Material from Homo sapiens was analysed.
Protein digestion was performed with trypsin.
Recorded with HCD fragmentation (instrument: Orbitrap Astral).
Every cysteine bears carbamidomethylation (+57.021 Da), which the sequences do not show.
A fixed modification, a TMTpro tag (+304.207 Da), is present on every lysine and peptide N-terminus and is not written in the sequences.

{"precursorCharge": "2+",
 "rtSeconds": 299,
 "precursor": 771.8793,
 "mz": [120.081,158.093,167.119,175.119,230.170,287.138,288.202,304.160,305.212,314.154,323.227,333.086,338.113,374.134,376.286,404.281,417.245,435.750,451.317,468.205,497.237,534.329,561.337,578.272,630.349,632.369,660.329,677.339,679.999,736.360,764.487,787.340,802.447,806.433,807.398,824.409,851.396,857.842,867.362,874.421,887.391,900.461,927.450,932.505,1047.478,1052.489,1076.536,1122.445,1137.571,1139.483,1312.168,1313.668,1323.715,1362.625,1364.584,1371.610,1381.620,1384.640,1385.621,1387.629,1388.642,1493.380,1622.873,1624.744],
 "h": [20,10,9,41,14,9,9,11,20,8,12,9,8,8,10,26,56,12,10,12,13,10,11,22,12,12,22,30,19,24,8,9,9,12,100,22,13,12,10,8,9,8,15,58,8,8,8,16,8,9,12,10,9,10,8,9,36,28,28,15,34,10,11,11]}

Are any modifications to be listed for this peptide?
None.

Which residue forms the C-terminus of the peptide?
Arginine, R.

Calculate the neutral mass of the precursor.
That works out to 1541.744 Da: (m/z − 1.00728) × 2.

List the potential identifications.
VCGDFQDIER
ID confidence: 0.99

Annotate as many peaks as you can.
175.119 [y1]; 304.160 [y2]; 417.245 [y3]; 660.329 [y5]; 807.398 [y6]; 1139.483 [y9]; 404.281 [b1]; 736.360 [b4]; 158.093 [y1-NH3]; 287.138 [y2-NH3]; 1122.445 [y9-NH3]; 376.286 [a1]; 333.086 [internal CGD]; 120.081 [Imm-F]; 305.212 [whole tag]

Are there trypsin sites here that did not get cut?
The peptide contains none.

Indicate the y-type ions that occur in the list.
y1, y2, y3, y5, y6 and y9.